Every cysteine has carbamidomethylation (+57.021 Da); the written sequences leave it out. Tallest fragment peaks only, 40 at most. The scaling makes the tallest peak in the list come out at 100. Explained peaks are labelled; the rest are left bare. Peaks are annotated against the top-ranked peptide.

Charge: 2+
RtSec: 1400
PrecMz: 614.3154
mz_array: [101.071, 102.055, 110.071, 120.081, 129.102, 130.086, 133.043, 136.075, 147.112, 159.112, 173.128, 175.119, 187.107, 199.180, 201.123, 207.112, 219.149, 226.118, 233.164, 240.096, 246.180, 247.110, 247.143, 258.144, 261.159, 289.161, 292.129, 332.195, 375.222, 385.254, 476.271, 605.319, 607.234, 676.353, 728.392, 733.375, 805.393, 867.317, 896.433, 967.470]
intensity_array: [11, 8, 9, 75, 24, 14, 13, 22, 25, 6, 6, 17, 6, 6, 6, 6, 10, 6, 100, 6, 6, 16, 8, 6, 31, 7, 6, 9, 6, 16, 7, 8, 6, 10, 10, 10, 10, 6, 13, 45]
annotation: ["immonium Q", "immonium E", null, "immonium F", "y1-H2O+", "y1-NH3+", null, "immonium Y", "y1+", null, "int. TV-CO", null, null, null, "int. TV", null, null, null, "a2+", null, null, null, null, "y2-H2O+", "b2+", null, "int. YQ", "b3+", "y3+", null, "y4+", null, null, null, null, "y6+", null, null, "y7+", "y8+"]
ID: FIAYQETVEK (confidence 99%)
Calculated mass: 1226.6183 Da
Precursor mass error: -1.7 ppm
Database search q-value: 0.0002
Source protein: HEAT repeat-containing protein 3 (HEATR3, Q7Z4Q2)
Taxon: Homo sapiens
Order not fixed by the main ion series: F1-I2, Q5-E6, V8-E9

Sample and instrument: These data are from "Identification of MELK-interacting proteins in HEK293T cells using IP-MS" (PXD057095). This sample is of Homo sapiens origin. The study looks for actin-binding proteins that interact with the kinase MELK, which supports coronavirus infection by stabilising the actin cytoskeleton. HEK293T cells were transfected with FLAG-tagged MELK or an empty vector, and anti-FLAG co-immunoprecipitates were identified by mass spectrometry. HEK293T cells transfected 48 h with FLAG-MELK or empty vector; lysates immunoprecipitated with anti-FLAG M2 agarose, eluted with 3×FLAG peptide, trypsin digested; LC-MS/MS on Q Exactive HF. Conditions of this sample: strain: HEK293T; material: cell lysate; extract: anti-FLAG immunoprecipitate, 3×FLAG peptide eluate; time: 48 h after transfection. The digesting enzyme was trypsin. Fragmentation: HCD; instrument: Q Exactive HF.